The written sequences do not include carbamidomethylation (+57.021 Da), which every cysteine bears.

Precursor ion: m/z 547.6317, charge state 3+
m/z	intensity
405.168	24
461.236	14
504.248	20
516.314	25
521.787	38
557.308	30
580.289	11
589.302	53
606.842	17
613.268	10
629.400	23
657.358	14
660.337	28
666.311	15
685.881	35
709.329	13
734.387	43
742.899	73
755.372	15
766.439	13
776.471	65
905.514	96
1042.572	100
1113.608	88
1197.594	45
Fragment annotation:
* 516.314 = y4
* 629.400 = y5
* 776.471 = y6
* 905.514 = y7
* 1042.572 = y8
* 521.787 = y8(2+)
* 1113.608 = y9
* 557.308 = y9(2+)
* 606.842 = y10(2+)
* 657.358 = y11(2+)
* 685.881 = y12(2+)
* 742.899 = y13(2+)
* 734.387 = y13-NH3(2+)
Proposed peptide: GVNGTVAHEFIIDLR, 99%
Mods: none; Calculated monoisotopic mass: 1639.8682 Da; Error: +3.1 ppm; Explained intensity: 71%; Bonds covered: 10 of 14; Neutral mass: 1639.873 Da

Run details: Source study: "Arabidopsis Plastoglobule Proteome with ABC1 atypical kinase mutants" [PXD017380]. The sample is from Arabidopsis thaliana. The protease here was trypsin. Acquisition was done on Q Exactive.